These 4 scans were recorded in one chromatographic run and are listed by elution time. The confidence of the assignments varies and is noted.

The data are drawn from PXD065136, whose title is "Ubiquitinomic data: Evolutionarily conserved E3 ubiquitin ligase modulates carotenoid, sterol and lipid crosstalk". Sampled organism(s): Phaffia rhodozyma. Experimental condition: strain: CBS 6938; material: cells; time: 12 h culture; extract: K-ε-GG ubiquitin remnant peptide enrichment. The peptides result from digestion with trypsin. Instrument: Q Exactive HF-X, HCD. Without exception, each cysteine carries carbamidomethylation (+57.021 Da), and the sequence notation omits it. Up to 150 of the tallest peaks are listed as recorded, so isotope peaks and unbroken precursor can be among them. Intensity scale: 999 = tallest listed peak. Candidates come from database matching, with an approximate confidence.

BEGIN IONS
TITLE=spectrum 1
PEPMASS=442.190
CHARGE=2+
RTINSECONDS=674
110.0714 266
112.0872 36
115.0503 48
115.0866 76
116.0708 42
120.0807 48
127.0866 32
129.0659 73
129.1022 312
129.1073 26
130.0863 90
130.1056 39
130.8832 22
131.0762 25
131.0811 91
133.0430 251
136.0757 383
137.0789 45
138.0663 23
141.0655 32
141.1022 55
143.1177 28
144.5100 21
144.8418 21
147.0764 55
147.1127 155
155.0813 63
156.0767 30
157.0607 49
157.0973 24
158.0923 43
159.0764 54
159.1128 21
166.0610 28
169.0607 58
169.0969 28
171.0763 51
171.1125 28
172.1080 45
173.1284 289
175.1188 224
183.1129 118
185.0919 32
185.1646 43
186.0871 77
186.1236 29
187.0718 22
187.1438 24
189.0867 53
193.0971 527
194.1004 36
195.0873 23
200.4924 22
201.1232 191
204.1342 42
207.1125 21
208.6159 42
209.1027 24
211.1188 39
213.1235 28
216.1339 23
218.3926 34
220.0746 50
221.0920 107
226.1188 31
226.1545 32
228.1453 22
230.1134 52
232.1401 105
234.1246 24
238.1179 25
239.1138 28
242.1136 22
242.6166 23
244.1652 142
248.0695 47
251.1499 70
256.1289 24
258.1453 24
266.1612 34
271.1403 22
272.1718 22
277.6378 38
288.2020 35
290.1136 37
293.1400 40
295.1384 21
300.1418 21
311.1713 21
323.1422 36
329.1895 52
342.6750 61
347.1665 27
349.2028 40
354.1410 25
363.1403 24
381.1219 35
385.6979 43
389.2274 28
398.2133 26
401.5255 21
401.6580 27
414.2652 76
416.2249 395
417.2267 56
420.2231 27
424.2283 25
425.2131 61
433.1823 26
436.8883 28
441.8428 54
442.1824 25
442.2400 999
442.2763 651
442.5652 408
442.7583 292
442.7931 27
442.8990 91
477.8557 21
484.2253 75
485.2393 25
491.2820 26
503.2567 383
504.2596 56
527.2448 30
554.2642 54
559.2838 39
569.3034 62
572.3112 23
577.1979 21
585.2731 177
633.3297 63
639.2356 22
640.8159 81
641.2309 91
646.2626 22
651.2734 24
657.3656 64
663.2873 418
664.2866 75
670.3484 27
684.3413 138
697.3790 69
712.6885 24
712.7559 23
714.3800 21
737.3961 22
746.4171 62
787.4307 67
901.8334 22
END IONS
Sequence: GYCSPSGR (70%); alternatively something unlisted (30%)
What each peak is:
- 175.1188: y1
- 232.1401: y2
- 416.2249: y4
- 208.6159: y4 2+
- 503.2567: y5
- 663.2873: y6
- 221.0920: b2
- 381.1219: b3
- 158.0923: y1-NH3
- 398.2133: y4-H2O
- 646.2626: y6-NH3
- 323.1422: y6-H2O 2+
- 193.0971: a2
- 433.1823: p-H2O 2+
- 242.1136: int(PSG)
- 112.0872: imm(R-NH3)
- 133.0430: imm(C(cam))
- 136.0757: imm(Y)
- 137.0789: imm(Y) iso1
- 194.1004: a2 iso1
- 417.2267: y4 iso1
- 504.2596: y5 iso1
- 664.2866: y6 iso1

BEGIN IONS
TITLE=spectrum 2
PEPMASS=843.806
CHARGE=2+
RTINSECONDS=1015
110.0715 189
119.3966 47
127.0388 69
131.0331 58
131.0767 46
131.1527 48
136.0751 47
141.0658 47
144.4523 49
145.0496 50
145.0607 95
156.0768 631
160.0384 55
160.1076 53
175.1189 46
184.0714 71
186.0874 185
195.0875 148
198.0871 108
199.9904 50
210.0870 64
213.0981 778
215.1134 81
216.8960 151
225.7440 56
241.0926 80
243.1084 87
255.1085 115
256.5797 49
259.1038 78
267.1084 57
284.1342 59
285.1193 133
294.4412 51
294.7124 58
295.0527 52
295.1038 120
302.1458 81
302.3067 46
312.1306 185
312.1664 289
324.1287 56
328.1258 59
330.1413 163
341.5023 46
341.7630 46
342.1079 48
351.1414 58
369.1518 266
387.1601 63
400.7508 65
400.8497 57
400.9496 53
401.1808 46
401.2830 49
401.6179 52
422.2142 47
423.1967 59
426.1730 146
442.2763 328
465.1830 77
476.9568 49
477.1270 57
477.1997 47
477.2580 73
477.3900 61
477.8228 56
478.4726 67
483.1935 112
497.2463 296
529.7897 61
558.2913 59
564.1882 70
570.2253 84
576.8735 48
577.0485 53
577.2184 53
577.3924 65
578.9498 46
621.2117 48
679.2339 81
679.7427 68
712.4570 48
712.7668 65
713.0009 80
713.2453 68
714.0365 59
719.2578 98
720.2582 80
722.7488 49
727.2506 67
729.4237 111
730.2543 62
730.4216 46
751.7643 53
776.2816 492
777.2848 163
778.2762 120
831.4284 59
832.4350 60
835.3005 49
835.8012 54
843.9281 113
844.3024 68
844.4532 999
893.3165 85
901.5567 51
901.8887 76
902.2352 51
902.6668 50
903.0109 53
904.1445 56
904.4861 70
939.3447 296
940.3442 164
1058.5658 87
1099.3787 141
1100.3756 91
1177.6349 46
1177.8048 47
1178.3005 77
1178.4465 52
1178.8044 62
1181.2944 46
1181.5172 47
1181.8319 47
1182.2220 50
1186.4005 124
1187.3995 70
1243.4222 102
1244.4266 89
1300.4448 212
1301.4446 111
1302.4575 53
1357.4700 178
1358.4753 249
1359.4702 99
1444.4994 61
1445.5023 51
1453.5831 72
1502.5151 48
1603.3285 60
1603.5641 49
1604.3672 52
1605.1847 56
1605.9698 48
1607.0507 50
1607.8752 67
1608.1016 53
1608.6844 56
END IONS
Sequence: no reliable match

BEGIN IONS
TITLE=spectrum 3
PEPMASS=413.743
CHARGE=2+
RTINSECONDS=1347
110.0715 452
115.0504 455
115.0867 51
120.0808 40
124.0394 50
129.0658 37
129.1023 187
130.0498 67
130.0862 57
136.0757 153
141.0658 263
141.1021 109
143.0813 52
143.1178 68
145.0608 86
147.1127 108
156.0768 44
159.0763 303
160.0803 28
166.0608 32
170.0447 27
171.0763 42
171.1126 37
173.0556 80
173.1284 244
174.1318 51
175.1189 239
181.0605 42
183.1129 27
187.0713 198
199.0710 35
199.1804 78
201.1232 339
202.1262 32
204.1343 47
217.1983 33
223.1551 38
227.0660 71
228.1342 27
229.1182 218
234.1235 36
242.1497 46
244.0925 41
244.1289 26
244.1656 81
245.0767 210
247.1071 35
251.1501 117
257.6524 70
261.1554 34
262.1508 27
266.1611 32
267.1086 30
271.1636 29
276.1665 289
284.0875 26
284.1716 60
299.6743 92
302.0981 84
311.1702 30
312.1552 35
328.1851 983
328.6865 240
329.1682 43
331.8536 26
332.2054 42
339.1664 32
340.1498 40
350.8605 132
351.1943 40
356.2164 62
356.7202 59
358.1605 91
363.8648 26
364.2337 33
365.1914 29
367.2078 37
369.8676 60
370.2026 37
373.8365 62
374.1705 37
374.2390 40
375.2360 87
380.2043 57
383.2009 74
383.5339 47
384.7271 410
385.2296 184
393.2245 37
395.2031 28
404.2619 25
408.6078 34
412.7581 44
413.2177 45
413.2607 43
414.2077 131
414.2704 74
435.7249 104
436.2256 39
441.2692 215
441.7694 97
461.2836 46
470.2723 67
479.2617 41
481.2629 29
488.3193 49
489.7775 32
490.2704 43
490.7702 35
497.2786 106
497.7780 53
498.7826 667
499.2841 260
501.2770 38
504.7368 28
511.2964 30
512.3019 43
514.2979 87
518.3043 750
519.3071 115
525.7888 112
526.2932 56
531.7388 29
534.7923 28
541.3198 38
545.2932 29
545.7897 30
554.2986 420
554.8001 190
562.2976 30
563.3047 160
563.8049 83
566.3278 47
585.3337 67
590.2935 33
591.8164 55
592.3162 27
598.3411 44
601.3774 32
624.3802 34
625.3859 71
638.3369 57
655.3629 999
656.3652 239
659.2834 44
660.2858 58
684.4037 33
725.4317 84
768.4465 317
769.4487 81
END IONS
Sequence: none found

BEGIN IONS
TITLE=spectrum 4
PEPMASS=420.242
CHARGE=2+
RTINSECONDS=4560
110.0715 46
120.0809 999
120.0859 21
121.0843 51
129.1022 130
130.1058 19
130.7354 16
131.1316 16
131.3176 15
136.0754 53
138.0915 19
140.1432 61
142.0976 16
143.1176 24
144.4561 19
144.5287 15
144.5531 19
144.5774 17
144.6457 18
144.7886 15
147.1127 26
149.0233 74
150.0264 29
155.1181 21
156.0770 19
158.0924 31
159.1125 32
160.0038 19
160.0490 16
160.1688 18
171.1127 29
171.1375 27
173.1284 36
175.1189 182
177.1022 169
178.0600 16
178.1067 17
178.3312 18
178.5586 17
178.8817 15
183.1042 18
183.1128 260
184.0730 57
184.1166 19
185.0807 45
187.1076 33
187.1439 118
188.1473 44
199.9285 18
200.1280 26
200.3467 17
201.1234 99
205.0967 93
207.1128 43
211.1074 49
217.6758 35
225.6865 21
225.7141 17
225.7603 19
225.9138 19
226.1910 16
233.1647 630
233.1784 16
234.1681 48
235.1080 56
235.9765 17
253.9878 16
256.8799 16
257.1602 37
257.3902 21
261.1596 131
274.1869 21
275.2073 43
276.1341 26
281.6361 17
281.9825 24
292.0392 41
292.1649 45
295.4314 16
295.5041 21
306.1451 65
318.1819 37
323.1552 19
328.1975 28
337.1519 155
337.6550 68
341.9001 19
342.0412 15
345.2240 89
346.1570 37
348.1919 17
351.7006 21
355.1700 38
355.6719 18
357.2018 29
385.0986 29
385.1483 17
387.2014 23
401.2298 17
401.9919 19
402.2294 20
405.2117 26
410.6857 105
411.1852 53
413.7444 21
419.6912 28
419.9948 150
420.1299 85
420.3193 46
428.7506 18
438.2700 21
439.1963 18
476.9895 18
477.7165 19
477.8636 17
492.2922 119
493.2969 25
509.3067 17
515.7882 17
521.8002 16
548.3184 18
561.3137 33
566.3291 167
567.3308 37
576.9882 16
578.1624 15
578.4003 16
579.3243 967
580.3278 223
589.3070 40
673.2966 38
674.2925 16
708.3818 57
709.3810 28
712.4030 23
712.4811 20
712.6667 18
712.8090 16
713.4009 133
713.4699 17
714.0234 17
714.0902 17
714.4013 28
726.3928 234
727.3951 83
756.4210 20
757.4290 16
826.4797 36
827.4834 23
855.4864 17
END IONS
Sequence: LFSFAVR (98%)
Explained intensity: 50%; Cleavages seen: 6 of 6
What each peak is:
- 175.1189: y1
- 274.1869: y2
- 345.2240: y3
- 492.2922: y4
- 579.3243: y5
- 726.3928: y6
- 261.1596: b2
- 348.1919: b3
- 158.0924: y1-NH3
- 257.1602: y2-NH3
- 328.1975: y3-NH3
- 561.3137: y5-H2O
- 708.3818: y6-H2O
- 233.1647: a2
- 143.1176: int(AV-CO)
- 171.1127: int(AV)
- 207.1128: int(FS-CO)
- 235.1080: int(FS)
- 306.1451: int(SFA)
- 318.1819: int(FAV)
- 405.2117: int(SFAV)
- 120.0809: imm(F)
- 121.0843: imm(F) iso1
- 234.1681: a2 iso1
- 493.2969: y4 iso1
- 580.3278: y5 iso1
- 709.3810: y6-H2O iso1
- 727.3951: y6 iso1